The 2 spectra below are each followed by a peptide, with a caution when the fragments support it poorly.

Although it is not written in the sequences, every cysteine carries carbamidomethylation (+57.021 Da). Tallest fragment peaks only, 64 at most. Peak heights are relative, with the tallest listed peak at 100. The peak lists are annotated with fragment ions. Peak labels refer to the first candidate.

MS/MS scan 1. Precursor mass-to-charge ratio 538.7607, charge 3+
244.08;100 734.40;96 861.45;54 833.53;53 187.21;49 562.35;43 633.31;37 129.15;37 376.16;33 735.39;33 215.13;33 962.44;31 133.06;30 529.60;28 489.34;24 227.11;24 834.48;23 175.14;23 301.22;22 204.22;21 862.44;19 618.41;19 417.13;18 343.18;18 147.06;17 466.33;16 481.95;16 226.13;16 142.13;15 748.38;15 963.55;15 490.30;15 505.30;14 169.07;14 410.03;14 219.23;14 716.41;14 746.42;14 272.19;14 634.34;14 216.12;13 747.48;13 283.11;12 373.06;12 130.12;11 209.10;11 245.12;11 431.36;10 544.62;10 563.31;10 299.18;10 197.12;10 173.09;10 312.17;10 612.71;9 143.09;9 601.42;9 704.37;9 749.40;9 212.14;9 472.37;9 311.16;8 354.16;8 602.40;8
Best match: no reliable match

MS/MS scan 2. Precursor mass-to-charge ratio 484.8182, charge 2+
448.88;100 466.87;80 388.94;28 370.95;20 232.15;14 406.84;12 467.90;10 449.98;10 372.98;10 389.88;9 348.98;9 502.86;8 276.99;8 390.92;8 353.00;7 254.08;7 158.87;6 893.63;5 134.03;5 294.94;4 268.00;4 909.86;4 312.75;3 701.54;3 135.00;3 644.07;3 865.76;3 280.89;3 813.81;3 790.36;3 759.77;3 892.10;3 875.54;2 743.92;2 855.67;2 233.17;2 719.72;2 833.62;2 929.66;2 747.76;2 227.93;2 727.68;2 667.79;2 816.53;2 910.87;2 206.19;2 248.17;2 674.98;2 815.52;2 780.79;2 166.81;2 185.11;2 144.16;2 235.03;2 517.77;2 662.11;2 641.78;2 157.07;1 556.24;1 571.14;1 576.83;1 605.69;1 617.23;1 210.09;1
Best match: none found

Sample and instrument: organism=Homo sapiens. Proteolysis: trypsin. Instrument = Orbitrap Fusion Lumos. The fragment scans are low resolution (about ±0.5 m/z).